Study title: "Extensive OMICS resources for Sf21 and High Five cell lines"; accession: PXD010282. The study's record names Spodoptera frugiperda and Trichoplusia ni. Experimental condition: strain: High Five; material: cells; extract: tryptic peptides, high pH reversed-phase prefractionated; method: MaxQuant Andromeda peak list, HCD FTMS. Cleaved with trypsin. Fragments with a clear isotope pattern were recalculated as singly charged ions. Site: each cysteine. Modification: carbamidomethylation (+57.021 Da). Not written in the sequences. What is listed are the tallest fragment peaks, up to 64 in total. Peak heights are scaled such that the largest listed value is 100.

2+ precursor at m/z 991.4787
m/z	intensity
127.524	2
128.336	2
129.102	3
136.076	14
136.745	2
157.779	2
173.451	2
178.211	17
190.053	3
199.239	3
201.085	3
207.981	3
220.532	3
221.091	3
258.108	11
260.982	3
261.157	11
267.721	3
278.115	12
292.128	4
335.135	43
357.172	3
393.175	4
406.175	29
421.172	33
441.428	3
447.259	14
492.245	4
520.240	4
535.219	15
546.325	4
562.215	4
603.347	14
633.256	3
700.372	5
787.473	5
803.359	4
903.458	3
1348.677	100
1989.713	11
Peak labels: 261.157 -> y2, 447.259 -> y4, 546.325 -> y5, 603.347 -> y6, 787.473 -> y8, 1348.677 -> y13, 278.115 -> b2, 335.135 -> b3, 406.175 -> b4, 535.219 -> b5, 129.102 -> y1-H2O, 221.091 -> int. YG, 258.108 -> int. GAE, 292.128 -> int. YGA, 421.172 -> int. YGAE, 562.215 -> int. PDSFD, 633.256 -> int. PDSFDA, 136.076 -> imm. Y
Sequences that fit:
  (+43.01)-AYGAEVPDSFDALGVSVNK (prob. 0.90)
PTMs: carbamylation on the N-terminus
Chemical formula: C87H132N22O31
Calculated mass: 1980.9429 Da
Intensity explained: 79%
Bond coverage: 10 of 18
Source protein: ATP-citrate synthase (LOC113505697, A0A7E5WTZ2)
Protein positions: 770-788
Protein's organism: Trichoplusia ni
Residues whose order the peaks leave open: A1-Y2, P7-D11, A12-L13, S16-V17, N18-K19